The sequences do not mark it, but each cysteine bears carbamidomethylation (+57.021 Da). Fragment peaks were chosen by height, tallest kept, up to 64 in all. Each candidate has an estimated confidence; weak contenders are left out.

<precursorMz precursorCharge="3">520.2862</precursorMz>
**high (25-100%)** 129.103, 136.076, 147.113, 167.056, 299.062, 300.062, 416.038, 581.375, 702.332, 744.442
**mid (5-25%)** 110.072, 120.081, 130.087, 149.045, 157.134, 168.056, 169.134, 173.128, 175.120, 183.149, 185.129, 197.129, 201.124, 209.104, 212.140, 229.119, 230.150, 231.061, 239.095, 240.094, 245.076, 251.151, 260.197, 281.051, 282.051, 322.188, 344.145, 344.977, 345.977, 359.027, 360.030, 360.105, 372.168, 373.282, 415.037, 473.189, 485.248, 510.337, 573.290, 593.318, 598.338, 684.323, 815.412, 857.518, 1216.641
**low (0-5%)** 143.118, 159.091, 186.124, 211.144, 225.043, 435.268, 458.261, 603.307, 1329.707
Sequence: TKLDDEIYAHLLK (very high)
Molecular formula: C71H115N17O22 | Precursor mass error: -2.2 ppm | Share of listed intensity explained: 47% | Bonds covered: 10 of 12 | Source protein: Protein PBDC1 homolog (BJF96_g1215, A0A2J8E799) | Protein positions: 58-70 | Order not fixed by the main ion series: T1-K2, L3-D4
Matched peaks:
m/z 110.072: imm(H)
m/z 129.103: y1-H2O
m/z 130.087: y1-NH3
m/z 136.076: imm(Y)
m/z 147.113: y1
m/z 212.140: b2-H2O
m/z 230.150: b2
m/z 260.197: y2
m/z 322.188: internal AHL
m/z 344.145: internal LDD
m/z 360.105: internal DDE
m/z 372.168: internal YAH
m/z 373.282: y3
m/z 458.261: b4
m/z 473.189: internal LDDE
m/z 485.248: internal IYAH
m/z 510.337: y4
m/z 573.290: b5
m/z 581.375: y5
m/z 684.323: b6-H2O
m/z 702.332: b6
m/z 744.442: y6
m/z 815.412: b7
m/z 857.518: y7
m/z 1329.707: y11

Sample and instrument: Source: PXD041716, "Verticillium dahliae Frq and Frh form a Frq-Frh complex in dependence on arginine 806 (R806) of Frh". The sample under study is from Verticillium dahliae JR2. Experimental condition: strain: JR2; material: mycelium; medium: simulated xylem medium; time: 2 days; extract: GFP pull-down eluate. For digestion, trypsin was used. MS used: Q Exactive HF. Fragment m/z values are singly charged equivalents where a charge could be assigned, and as recorded otherwise.